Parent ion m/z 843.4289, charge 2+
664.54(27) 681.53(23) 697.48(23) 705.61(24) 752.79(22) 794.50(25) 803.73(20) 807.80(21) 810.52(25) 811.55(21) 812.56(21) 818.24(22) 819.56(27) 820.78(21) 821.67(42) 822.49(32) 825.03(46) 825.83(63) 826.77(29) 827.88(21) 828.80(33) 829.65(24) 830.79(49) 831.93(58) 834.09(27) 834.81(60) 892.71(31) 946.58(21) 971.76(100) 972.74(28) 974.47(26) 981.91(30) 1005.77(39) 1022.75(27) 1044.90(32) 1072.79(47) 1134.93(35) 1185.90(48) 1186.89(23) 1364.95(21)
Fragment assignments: 821.67 y7 | 892.71 y8 | 1005.77 y9 | 1134.93 y10 | 681.53 b6 | 794.50 b7 | 1364.95 b13 | 664.54 b6-NH3 | 834.81 parent-H2O++
Candidates, best first:
1. ALETHEIAGVVEDFR: 90%
Mods: none
Formula: C74H116N20O25
Precursor mass error: +0.7 ppm
Intensity explained: 23%
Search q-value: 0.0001
Measured neutral mass: 1684.843 Da

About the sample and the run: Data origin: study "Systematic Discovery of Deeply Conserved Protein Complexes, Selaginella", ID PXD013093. In terms of species, the sample is from Selaginella moellendorffii. Recorded for this sample: run type: fraction series; material: green tissue; extract: native protein extract, size exclusion chromatography; fraction: SEC fraction 20. The digesting enzyme was trypsin. Spectra were acquired on Orbitrap Fusion Lumos. Fragments were measured at unit resolution, so match them within 0.5 m/z.